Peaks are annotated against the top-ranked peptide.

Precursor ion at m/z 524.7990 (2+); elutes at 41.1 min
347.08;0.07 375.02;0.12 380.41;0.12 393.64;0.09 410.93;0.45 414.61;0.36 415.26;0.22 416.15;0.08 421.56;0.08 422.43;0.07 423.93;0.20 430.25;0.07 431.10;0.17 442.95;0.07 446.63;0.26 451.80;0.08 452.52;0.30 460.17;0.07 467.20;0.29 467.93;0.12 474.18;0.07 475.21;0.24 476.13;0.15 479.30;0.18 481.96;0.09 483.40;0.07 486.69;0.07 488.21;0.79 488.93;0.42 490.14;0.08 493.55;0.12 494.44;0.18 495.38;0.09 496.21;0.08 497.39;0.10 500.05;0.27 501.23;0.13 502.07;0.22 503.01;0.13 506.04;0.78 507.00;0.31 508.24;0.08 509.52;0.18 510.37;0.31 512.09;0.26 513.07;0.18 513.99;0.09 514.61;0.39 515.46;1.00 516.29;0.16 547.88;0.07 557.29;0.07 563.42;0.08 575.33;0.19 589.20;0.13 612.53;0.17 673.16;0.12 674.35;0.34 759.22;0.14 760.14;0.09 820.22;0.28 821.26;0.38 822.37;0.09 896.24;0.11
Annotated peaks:
* 460.17 = y(4)
* 575.33 = y(5)
* 674.35 = y(6)
* 821.26 = y(7)
* 375.02 = b(4)
* 474.18 = b(5)
* 589.20 = b(6)
* 759.22 = b(8)
* 896.24 = b(9)
* 557.29 = y(5)-H2O
* 347.08 = a(4)
* 515.46 = prec-H2O^2+
* 760.14 = b(8) 13C
* 822.37 = y(7) 13C
Candidate: VGAFVDAVHK[Label:13C(6)]
Estimated confidence: very high
Modifications: a heavy SILAC label on K10
Theoretical neutral mass: 1047.5809 Da
Share of listed intensity explained: 22%
Cleavages seen: 6 of 9
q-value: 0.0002
From protein: Uroporphyrinogen decarboxylase (Urod, P70697)
Protein positions: 350-359
Protein's organism: Mus musculus

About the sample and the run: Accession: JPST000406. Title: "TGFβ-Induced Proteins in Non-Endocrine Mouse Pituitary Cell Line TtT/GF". Sample organism: Mus musculus. Experimental condition: strain: TtT/GF; material: cultured cells; silac mix: vehicle (light) and SB431542 TGFβ receptor I inhibitor (heavy); fraction: fraction 16. Cleavage enzyme: trypsin. Which instrument? LTQ Orbitrap. MS2 resolution: low (0.5 m/z tolerance).